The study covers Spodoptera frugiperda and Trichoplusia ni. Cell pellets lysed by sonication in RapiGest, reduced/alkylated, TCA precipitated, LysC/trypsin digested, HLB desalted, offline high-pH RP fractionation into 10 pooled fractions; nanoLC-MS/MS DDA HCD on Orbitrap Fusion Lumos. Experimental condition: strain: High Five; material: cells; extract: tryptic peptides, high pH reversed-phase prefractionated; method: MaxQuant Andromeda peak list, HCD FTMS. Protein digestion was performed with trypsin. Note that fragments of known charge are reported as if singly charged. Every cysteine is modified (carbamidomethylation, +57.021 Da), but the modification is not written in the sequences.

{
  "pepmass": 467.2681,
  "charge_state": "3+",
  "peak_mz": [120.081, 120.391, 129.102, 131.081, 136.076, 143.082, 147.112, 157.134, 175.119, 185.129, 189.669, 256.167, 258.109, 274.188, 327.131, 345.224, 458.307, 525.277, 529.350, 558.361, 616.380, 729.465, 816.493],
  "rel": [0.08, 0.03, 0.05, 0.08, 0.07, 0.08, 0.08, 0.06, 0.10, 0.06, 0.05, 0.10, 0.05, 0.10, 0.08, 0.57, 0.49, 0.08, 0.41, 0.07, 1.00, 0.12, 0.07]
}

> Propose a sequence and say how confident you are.
AALAQESLSALAVR
Confidence: 0.99
Alternative assignments: n/a

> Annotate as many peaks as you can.
y6 616.380
y3 345.224
y4 458.307
y5 529.350
y7 729.465
b3 256.167
y2 274.188
y1 175.119
b2 143.082
y8 816.493
internal AL 185.129
internal AL-CO 157.134
internal QE 258.109

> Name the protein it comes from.
Prolactin regulatory element-binding protein (LOC113501550, A0A7E5WDP1, Trichoplusia ni), residues 305 to 318.

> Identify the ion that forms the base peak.
The identity of the m/z 616.380 peak is y6: the last 6 residues (SALAVR), charge 1+.

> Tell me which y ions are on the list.
y1, y2, y3, y4, y5, y6, y7 and y8.

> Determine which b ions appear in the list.
b2 and b3.